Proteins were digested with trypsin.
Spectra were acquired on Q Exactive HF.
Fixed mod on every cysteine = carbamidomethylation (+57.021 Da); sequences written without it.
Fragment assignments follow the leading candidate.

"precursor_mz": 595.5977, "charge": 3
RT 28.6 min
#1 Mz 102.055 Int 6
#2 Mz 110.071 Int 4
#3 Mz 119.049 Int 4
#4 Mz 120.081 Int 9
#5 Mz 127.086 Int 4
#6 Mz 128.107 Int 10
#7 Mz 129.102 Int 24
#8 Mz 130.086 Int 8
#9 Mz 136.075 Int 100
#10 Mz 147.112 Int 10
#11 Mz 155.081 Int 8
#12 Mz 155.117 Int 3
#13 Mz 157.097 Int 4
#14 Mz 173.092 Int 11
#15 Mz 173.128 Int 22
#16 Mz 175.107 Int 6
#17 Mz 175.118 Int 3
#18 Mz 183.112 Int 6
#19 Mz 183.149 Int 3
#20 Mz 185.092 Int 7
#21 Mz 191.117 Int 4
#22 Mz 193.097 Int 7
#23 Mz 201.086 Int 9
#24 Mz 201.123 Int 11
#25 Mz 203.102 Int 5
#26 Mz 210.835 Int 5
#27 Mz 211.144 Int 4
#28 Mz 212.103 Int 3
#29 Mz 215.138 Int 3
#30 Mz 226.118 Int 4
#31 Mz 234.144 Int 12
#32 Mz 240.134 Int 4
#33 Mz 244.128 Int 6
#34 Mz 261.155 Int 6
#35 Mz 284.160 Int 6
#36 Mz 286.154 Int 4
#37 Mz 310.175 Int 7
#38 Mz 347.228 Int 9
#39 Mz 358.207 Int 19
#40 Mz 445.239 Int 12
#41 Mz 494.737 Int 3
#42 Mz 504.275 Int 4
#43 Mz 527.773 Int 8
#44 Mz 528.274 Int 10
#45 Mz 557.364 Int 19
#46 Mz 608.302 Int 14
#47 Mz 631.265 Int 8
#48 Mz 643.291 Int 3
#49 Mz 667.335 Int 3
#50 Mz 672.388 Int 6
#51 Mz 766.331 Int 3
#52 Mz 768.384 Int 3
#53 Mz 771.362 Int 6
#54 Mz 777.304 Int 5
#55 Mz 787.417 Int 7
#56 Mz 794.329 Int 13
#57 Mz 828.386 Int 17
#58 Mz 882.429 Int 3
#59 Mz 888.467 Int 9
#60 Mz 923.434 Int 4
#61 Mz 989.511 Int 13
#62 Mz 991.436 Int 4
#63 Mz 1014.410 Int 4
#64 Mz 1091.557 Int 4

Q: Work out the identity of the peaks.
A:
imm. E: 102.055
y1-H2O: 129.102
y1-NH3: 130.086
imm. Y: 136.075
y1: 147.112
int SP-CO: 157.097
int SP: 185.092
int PN: 212.103
b2-H2O: 240.134
y2-NH3: 244.128
y2: 261.155
y3: 358.207
y4: 445.239
y5: 608.302
b6: 631.265
a7: 766.331
y6: 771.362
b7-NH3: 777.304
b7: 794.329
y7: 828.386
b9: 1014.410

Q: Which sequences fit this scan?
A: KEDNSGYYGYYSPNK (0.99)
Probably co-isolated: VTTTDDPIISK (2+, m/z 595.32): b2 201.123, y2 234.144, y3 347.228, y5 557.364, y6 672.388, y7 787.417, y8 888.467, y9 989.511